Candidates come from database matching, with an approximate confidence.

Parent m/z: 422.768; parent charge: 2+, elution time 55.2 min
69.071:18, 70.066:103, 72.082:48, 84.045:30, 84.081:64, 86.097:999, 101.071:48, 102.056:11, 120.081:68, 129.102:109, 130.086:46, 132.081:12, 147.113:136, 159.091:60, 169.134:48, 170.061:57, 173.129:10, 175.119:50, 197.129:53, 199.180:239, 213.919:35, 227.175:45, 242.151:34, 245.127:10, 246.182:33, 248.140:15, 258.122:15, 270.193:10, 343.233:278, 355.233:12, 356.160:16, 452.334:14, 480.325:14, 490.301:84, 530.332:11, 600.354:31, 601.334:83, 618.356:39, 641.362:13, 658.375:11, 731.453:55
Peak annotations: Imm-P at 70.066; Imm-V at 72.082; Imm-Q-NH3 at 84.045; Imm-K-NH3 at 84.081; Imm-L/I at 86.097; Imm-Q at 101.071; Imm-F at 120.081; y1-H2O at 129.102; y1-NH3 at 130.086; y1 at 147.113; internal PV-CO at 169.134; internal PV at 197.129; a2 at 199.180; b2 at 227.175; internal LQ at 242.151; internal FP at 245.127; y2 at 246.182; y3 at 343.233; b3 at 355.233; y4 at 490.301; y5-NH3 at 601.334; y5 at 618.356
Best candidate: ILQFPVK (99%)
Modified residues: none; Chemical formula: C42H69N9O9; Backbone bonds with an ion: 5 of 6; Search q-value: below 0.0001; Protein match: RRM domain-containing protein (DPMN_095701, A0A9D4L8E1); Protein positions: 299-305; Species: Dreissena polymorpha; Neutral mass: 843.521 Da; Residues whose order the peaks leave open: none

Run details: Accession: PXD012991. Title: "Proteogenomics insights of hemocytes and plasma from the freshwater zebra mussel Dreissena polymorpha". The sample was prepared from Dreissena polymorpha. Enzymatic digestion was performed using trypsin. Acquired on Q Exactive.